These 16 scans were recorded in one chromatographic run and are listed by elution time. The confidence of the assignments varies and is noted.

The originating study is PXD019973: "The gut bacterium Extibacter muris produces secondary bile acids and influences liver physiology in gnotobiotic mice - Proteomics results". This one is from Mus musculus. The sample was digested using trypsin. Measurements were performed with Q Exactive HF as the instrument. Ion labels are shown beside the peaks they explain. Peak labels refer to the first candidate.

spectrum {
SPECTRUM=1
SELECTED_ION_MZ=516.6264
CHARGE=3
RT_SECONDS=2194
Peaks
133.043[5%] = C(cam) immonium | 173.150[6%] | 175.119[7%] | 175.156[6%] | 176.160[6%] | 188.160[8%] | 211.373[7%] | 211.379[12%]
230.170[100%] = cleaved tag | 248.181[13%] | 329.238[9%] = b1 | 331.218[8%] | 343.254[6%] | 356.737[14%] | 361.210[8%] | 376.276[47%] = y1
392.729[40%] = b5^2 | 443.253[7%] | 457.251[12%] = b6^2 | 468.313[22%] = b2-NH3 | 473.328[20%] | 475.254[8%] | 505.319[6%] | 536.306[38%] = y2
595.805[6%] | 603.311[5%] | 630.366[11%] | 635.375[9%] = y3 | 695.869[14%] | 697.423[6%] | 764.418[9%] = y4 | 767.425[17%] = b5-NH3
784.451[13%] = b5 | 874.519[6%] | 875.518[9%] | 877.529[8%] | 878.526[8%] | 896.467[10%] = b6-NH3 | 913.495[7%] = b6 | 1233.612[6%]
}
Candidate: (+229.16)-VRPSDEVC(+57.02)K(+229.16)
Confidence: 0.99
Chemical formula: C60[13C]8H116N16[15N]2O20S
Neutral mass: 1546.857 Da
Residues whose order the peaks leave open: R2-D5

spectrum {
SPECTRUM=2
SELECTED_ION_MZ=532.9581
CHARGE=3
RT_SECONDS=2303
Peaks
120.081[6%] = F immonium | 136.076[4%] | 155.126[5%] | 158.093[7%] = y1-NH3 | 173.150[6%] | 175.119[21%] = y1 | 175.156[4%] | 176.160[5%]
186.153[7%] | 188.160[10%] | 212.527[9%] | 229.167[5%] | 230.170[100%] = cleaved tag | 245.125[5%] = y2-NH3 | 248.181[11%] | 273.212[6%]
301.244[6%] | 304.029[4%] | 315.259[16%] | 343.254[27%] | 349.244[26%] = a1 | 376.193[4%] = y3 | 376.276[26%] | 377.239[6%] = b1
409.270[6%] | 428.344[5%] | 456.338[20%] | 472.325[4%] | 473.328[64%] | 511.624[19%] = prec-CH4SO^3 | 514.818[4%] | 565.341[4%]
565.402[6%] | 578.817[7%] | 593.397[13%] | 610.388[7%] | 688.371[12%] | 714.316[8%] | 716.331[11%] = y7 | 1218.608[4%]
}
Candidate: (+229.16)-FM(+15.99)K(+229.16)PGGENSR
Confidence: 0.90
Chemical formula: C63[13C]8H115N17[15N]2O20S
Neutral mass: 1595.852 Da
Residues whose order the peaks leave open: M2-K3, P4-E7, N8-S9

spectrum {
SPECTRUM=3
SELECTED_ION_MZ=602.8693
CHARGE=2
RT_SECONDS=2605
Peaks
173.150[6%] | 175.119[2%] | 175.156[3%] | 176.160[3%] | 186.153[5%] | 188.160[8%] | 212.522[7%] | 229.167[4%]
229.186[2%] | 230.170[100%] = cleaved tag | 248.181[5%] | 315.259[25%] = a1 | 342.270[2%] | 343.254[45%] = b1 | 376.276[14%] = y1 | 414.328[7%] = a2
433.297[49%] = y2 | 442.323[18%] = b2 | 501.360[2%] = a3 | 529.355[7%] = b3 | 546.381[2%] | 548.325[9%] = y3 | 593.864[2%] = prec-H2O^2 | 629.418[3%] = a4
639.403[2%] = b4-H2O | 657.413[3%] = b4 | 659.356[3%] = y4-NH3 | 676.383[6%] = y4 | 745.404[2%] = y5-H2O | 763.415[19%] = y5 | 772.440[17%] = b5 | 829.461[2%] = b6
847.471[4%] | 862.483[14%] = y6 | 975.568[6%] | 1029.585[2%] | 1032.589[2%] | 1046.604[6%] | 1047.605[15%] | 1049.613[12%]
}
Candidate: (+229.16)-LVSQDGK(+229.16)
Confidence: 0.99
Chemical formula: C47[13C]8H95N11[15N]2O16
Neutral mass: 1203.724 Da
Residues whose order the peaks leave open: none

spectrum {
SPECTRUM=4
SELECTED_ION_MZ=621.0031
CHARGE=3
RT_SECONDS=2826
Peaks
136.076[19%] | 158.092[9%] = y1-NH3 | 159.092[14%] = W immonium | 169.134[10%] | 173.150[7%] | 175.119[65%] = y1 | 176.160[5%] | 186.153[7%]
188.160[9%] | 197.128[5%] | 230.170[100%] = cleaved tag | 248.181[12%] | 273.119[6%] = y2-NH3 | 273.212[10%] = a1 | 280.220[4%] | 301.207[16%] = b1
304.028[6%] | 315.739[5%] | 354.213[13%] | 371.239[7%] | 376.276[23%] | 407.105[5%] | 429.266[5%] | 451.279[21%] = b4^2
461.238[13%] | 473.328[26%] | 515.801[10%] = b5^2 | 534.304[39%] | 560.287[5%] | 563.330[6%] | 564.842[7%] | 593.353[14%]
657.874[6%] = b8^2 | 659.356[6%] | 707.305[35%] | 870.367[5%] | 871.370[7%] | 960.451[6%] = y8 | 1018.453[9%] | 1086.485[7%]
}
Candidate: (+229.16)-AK(+229.16)QDEVNAAWDR
Confidence: 0.90
Chemical formula: C75[13C]8H131N21[15N]2O25
Neutral mass: 1859.987 Da
Residues whose order the peaks leave open: K2-D4, V6-A8, A9-D11

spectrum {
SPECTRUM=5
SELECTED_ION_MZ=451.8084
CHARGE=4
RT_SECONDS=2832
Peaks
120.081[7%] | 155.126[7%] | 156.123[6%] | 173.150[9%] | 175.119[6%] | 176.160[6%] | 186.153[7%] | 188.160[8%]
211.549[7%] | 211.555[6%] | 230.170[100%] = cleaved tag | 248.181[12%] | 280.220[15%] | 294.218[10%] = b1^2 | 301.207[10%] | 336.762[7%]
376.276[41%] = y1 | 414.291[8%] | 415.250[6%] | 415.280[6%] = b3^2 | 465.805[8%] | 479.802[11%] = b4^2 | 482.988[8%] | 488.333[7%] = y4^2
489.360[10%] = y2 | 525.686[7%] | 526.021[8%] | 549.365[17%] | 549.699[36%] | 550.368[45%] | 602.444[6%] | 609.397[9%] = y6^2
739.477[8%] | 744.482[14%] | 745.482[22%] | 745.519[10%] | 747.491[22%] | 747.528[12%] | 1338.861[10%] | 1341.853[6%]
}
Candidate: (+229.16)-K(+229.16)LEEK(+229.16)LK(+229.16)
Confidence: 0.60
Lower-ranked matches: (+229.16)-K(+229.16)EIEK(+229.16)LK(+229.16), 0.20
Another sequence also explains some of the peaks.
Neutral mass: 1803.204 Da

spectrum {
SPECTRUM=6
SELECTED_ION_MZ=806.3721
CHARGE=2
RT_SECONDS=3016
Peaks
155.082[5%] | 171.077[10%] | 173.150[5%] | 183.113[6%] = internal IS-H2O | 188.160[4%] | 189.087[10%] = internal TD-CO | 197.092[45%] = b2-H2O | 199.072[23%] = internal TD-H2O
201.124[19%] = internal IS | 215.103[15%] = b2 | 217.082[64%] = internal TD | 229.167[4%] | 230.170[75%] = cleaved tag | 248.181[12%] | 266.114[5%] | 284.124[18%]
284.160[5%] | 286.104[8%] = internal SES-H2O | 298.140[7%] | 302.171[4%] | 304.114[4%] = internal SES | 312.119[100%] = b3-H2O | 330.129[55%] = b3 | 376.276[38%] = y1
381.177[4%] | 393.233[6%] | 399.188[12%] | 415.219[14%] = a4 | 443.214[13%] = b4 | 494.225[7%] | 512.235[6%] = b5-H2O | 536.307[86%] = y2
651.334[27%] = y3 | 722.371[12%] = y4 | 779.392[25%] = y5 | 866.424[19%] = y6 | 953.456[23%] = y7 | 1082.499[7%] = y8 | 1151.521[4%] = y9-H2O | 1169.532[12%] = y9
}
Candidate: (+42.01)-ATDISESSGADC(+57.02)K(+229.16)
Confidence: 0.99
Chemical formula: C61[13C]4H107N16[15N]O28S
Neutral mass: 1610.730 Da
Residues whose order the peaks leave open: A1-T2

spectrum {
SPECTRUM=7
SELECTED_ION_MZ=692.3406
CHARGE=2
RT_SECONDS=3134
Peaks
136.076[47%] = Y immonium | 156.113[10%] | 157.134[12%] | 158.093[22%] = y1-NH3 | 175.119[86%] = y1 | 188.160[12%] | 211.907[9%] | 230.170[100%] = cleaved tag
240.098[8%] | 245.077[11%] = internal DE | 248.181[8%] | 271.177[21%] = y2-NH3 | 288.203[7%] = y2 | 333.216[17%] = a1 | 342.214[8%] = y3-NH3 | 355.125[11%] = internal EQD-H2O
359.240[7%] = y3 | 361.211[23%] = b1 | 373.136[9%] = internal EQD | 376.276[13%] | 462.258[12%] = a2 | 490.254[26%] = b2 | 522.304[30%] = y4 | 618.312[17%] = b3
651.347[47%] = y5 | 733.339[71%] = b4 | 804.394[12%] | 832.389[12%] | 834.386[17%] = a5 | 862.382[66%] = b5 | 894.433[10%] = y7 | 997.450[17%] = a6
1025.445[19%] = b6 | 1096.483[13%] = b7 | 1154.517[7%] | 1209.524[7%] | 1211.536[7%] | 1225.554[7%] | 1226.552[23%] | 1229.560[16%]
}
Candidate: (+229.16)-MEQDEYALR
Confidence: 0.99
Chemical formula: C56[13C]4H95N14[15N]O20S
Neutral mass: 1382.667 Da
Residues whose order the peaks leave open: none

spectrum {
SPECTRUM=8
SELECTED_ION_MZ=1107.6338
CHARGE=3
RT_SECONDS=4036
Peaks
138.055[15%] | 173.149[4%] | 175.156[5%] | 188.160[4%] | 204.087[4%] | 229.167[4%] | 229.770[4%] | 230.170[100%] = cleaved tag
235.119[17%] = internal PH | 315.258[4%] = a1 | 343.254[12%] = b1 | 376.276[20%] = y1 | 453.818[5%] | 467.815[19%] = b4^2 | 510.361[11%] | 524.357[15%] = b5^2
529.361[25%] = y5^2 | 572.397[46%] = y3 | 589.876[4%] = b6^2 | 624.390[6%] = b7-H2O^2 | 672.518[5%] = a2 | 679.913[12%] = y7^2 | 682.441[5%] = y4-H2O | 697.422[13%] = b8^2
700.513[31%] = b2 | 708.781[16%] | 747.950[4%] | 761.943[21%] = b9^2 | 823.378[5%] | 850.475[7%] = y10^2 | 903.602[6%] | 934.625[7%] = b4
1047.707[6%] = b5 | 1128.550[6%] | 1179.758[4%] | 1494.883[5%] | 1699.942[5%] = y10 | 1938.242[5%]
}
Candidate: (+229.16)-IK(+229.16)PHLMSQEVPEDWDK(+229.16)QPVK(+229.16)
Confidence: 0.99
Chemical formula: C140[13C]16H250N32[15N]4O40S
Neutral mass: 3319.880 Da
Residues whose order the peaks leave open: P3-H4, S7-Q8, P11-D13, W14-D15, K16-Q17, P18-V19

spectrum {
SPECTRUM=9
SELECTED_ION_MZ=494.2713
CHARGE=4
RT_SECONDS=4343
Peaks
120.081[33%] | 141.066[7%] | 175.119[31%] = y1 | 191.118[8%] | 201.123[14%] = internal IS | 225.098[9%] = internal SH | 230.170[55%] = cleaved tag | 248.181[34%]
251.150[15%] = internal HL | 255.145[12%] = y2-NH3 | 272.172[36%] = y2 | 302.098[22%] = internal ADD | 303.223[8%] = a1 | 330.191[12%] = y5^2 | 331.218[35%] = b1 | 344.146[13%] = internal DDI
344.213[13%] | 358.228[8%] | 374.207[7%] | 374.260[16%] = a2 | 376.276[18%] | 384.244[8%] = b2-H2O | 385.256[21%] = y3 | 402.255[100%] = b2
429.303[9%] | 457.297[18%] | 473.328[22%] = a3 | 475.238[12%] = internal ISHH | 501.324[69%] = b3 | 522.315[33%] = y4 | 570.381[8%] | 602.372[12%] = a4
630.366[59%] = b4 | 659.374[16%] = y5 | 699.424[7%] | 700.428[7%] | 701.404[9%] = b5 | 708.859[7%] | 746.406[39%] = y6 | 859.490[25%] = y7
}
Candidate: (+229.16)-TAVEAADDIISHHLPR
Confidence: 0.99
Chemical formula: C83[13C]4H141N24[15N]O27
Neutral mass: 1973.056 Da
Residues whose order the peaks leave open: A6-I9

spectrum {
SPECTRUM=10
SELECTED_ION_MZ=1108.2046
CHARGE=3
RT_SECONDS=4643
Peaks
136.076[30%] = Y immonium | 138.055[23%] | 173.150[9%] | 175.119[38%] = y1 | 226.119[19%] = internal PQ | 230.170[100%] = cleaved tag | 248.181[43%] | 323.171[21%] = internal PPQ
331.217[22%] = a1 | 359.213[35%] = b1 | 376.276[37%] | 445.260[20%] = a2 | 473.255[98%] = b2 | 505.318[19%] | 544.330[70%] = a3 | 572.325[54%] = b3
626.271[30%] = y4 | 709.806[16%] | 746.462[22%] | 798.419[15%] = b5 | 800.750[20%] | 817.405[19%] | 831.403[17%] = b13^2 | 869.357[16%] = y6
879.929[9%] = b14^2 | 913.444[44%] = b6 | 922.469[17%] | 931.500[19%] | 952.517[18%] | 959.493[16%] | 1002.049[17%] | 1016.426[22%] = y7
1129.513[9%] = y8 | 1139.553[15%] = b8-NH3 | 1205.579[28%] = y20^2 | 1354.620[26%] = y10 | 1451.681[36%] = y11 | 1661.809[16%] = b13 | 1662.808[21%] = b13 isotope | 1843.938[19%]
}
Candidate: (+229.16)-ENVPEDSRPSTGYPLPPQIFNEC(+57.02)QYR
Confidence: 0.99
Chemical formula: C143[13C]4H221N38[15N]O47S
Neutral mass: 3321.592 Da
Residues whose order the peaks leave open: P4-E5, S7-Y13, P17-Q18, N21-E22, C23-Y25

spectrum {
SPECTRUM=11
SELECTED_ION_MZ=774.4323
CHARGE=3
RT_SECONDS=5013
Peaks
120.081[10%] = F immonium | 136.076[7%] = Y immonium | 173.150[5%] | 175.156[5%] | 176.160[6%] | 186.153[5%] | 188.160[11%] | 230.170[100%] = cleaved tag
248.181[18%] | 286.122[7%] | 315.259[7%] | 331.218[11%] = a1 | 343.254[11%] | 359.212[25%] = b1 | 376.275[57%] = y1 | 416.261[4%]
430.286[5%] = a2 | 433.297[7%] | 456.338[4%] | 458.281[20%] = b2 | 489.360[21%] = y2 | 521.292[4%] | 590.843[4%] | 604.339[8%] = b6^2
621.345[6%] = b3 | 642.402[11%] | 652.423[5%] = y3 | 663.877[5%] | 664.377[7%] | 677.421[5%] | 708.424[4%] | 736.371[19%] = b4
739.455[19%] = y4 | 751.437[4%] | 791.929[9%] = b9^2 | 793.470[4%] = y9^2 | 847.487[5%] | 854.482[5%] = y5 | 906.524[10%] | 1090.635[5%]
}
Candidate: (+229.16)-EVYDK(+229.16)NFLDSYIK(+229.16)
Confidence: 0.90
Chemical formula: C100[13C]12H172N19[15N]3O30
Neutral mass: 2320.275 Da
Residues whose order the peaks leave open: K5-N6, F7-L8

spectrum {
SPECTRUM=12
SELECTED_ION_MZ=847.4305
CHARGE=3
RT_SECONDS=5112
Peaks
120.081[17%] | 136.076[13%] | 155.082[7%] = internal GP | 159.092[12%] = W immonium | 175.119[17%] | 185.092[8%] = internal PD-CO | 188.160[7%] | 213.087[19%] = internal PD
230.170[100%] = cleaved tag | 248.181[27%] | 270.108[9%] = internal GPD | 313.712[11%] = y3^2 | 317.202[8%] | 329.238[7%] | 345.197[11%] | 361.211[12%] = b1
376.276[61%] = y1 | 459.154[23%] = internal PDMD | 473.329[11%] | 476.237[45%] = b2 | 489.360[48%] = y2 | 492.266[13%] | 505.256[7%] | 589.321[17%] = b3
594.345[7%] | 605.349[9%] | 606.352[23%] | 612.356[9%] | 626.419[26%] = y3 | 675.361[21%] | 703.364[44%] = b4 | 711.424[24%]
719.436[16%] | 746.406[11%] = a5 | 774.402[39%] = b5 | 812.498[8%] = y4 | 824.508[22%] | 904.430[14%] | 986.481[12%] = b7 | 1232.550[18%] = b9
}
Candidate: (+229.16)-MDINAPDMDVQGPDWHLK(+229.16)
Confidence: 0.99
Chemical formula: C106[13C]8H176N26[15N]2O33S2
Neutral mass: 2539.270 Da
Residues whose order the peaks leave open: P6-D7, M8-D9, V10-D14

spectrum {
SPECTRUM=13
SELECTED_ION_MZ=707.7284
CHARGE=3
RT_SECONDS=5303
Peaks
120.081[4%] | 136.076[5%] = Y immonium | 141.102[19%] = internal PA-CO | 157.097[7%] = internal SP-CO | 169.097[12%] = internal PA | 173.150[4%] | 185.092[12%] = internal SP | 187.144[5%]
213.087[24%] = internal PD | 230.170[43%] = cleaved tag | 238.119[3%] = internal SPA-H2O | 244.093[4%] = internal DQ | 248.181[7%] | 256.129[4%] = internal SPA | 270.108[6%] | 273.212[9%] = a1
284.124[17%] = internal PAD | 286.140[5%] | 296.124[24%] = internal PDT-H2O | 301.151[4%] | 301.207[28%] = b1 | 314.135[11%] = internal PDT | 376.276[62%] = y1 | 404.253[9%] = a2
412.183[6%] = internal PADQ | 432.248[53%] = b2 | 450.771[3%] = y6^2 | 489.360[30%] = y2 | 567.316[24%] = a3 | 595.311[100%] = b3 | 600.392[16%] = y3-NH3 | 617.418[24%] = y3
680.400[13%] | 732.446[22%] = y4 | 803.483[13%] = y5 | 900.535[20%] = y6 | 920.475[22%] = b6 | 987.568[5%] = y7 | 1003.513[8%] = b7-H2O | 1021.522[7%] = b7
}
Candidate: (+229.16)-AMYLPDTLSPADQLK(+229.16)
Confidence: 0.99
Chemical formula: C90[13C]8H159N19[15N]2O28S
Neutral mass: 2120.163 Da
Residues whose order the peaks leave open: L4-D6

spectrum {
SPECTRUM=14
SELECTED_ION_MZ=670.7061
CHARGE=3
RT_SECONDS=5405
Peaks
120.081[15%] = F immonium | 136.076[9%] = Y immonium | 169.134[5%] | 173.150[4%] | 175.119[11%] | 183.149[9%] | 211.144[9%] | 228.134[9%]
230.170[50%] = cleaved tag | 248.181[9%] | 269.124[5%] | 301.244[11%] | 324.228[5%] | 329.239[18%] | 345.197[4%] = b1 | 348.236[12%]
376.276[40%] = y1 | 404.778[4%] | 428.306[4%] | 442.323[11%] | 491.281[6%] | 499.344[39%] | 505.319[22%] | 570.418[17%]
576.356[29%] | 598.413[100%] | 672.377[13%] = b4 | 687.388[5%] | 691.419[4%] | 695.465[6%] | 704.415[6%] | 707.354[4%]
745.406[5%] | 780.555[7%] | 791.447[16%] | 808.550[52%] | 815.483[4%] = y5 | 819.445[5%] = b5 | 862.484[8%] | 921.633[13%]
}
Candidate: (+229.16)-DVLDFYNVPVQDK(+229.16)
Confidence: 0.90
Chemical formula: C87[13C]8H146N18[15N]2O27
Neutral mass: 2009.096 Da
Residues whose order the peaks leave open: V2-D4, Y6-V8, P9-D12
Likely co-fragmented peptide: (+229.16)-VLGVPIIVQASQAEK(+229.16), 3+, precursor 670.75. Ions: b2 442.323 | b3 499.344 | y2 505.319 | y3 576.356 | b4 598.413 | b5 695.465 | y4 704.415 | y5 791.447 | b6 808.550 | y6 862.484 | b7 921.633

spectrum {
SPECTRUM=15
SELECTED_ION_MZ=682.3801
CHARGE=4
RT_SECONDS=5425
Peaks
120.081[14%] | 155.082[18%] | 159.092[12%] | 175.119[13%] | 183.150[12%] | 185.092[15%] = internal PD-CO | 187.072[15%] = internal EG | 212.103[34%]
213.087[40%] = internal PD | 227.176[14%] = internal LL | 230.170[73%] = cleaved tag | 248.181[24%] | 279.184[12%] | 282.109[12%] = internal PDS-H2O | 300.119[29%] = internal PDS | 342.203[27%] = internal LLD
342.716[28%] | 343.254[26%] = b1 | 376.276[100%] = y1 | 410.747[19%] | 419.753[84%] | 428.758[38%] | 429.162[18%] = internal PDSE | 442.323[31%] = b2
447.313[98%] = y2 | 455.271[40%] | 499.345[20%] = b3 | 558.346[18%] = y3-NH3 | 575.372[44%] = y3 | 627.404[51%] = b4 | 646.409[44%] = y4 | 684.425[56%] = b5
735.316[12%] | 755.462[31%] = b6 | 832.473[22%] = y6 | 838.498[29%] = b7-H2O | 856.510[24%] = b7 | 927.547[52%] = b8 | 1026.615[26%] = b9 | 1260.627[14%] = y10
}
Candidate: (+229.16)-LVGQGATAVLLDVPDSEGEAQAK(+229.16)
Confidence: 0.99
Chemical formula: C113[13C]8H202N28[15N]2O40
Neutral mass: 2725.491 Da
Residues whose order the peaks leave open: L10-V13, P14-E17, G18-E19

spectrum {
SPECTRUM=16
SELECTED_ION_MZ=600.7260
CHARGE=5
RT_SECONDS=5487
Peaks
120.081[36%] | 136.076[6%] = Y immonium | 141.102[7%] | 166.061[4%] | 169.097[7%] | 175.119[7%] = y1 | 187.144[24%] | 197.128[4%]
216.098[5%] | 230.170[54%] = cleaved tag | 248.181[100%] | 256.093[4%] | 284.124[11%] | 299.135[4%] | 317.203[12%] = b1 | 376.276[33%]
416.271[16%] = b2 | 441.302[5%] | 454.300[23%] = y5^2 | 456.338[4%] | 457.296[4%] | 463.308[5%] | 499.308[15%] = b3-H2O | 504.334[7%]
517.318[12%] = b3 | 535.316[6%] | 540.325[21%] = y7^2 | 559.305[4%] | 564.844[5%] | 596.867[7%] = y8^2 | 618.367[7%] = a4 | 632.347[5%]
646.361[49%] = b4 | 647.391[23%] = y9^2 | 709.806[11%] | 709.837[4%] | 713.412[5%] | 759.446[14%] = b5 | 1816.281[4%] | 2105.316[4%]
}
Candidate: (+229.16)-SVTELNGDTITNTMTLGDIVYK(+229.16)R
Confidence: 0.90
Chemical formula: C124[13C]8H221N31[15N]2O43S
Neutral mass: 2998.594 Da
Residues whose order the peaks leave open: N6-M14, G17-D18, I19-K22